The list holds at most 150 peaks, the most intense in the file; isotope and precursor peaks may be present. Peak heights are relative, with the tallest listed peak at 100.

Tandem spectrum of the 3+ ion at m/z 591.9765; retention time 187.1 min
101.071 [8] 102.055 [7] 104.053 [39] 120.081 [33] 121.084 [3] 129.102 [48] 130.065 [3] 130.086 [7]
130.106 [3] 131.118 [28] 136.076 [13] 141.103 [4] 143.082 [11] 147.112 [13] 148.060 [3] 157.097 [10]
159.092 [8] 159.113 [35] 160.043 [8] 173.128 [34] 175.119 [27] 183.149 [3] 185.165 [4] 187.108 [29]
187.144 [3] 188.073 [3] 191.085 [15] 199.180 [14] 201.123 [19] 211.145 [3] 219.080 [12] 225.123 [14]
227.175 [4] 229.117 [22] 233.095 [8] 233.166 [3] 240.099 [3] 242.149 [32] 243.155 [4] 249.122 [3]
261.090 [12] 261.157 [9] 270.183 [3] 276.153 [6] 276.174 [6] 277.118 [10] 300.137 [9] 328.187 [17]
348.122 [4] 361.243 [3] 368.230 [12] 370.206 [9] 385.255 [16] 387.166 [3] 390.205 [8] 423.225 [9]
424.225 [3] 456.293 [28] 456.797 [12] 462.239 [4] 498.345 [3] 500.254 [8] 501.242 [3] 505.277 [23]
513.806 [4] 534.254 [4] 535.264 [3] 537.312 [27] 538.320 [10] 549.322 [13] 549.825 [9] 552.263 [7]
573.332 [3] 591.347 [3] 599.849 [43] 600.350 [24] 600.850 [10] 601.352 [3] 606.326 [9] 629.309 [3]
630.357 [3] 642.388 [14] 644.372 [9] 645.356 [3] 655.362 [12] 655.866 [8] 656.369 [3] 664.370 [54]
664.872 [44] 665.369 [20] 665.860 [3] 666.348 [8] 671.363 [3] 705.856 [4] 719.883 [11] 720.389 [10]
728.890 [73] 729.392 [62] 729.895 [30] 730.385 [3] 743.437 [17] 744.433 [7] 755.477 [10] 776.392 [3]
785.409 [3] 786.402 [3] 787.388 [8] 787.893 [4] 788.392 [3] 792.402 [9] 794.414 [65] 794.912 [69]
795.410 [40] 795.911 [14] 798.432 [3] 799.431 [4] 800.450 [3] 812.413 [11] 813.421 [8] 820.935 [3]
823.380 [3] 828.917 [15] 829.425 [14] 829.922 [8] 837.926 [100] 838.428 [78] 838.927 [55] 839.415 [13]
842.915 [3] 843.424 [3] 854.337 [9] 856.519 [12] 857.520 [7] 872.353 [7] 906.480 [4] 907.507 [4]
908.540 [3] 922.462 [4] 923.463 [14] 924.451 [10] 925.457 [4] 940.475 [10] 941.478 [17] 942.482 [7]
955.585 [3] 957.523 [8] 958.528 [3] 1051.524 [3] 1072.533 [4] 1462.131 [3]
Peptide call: VSMEETADRLGSIPLR
ID confidence: 0.99
Also possible: nothing close
Mods: none
Matched intensity: 61%
From protein: E3 ubiquitin-protein ligase RNF213 (RNF213, Q63HN8)
Protein positions: 2547-2562
Organism: Homo sapiens
Precursor neutral mass: 1772.908 Da
Peak assignments: 837.926 y15^2+, 838.428 y15^2+ isotope, 728.890 y13^2+, 794.912 y14^2+ isotope, 794.414 y14^2+, 729.392 y13^2+ isotope, 838.927 y15^2+ 2nd isotope, 664.370 y12^2+, 664.872 y12^2+ isotope, 599.849 y11^2+, 795.410 y14^2+ 2nd isotope, 104.053 imm M, 159.113 a2, 173.128 SI-28 internal, 729.895 y13^2+ 2nd isotope, 187.108 b2, 456.293 y8^2+, 175.119 y1, 600.350 y11^2+ isotope, 665.369 y12^2+ 2nd isotope, 201.123 SI internal, 385.255 y3, 828.917 y15-18^2+, 191.085 SM-28 internal, 642.388 y6, 829.425 y15-18^2+ isotope, 795.911 y14^2+ 3rd isotope, 549.322 y10^2+, 456.797 y8^2+ isotope, 368.230 y3-17, 655.362 y12-18^2+, 219.080 SM internal, 261.090 ME internal, 719.883 y13-18^2+, 720.389 y13-18^2+ isotope, 600.850 y11^2+ 2nd isotope, 755.477 y7, 549.825 y10^2+ isotope, 300.137 b3-18, 829.922 y15-18^2+ 2nd isotope, 233.095 ME-28 internal, 655.866 y12-18^2+ isotope, 102.055 imm E, 513.806 y9^2+, 348.122 SME internal, 211.145 IP internal, 601.352 y11^2+ 3rd isotope, 498.345 y4, 785.409 y14-18^2+, 183.149 IP-28 internal, 656.369 y12-18^2+ 2nd isotope

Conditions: organism=Homo sapiens. Conditions of this sample: material: cell line; strain: PEO1. The peptides result from digestion with trypsin. Fragmentation was done with HCD.